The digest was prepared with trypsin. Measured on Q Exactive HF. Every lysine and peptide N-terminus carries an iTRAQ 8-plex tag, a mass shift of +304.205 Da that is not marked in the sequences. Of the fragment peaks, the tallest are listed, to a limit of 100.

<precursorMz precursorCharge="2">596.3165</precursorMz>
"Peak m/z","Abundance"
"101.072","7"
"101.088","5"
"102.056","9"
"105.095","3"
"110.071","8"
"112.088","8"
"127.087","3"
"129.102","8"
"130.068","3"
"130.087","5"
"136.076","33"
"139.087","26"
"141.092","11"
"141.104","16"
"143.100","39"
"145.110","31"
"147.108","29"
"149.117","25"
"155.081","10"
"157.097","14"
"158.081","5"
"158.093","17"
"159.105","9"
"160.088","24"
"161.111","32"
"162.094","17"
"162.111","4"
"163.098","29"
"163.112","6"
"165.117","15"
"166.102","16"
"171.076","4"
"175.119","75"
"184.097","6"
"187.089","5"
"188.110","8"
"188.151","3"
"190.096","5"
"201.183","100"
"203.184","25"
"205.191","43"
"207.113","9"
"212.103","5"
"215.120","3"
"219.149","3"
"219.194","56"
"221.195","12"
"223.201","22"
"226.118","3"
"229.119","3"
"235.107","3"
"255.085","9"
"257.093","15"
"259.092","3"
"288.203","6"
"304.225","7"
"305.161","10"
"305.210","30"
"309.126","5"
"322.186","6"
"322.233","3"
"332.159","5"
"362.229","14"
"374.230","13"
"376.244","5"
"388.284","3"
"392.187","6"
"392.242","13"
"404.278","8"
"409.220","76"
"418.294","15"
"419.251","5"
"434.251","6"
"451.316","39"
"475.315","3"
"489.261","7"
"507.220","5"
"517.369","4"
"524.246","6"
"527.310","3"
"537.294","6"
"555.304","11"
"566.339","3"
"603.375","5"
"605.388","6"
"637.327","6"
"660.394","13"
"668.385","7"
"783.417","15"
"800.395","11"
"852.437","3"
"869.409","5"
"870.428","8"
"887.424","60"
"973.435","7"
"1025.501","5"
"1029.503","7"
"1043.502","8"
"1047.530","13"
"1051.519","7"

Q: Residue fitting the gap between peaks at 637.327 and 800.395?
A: The spacing of 163.068 matches tyrosine (Y), whose residue mass is 163.063.

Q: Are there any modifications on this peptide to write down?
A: No modifications to list.

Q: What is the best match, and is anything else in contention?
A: SYIDSFR, probability 99%

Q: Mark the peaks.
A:
112.088 immonium R-NH3
136.076 immonium Y
158.093 y1-NH3
175.119 y1
305.161 y2-NH3
305.210 tag ion
322.186 y2
392.187 y3-NH3
392.242 b1
409.220 y3
507.220 y4-NH3
524.246 y4
527.310 a2
537.294 b2-H2O
555.304 b2
637.327 y5
668.385 b3
783.417 b4
800.395 y6
852.437 b5-H2O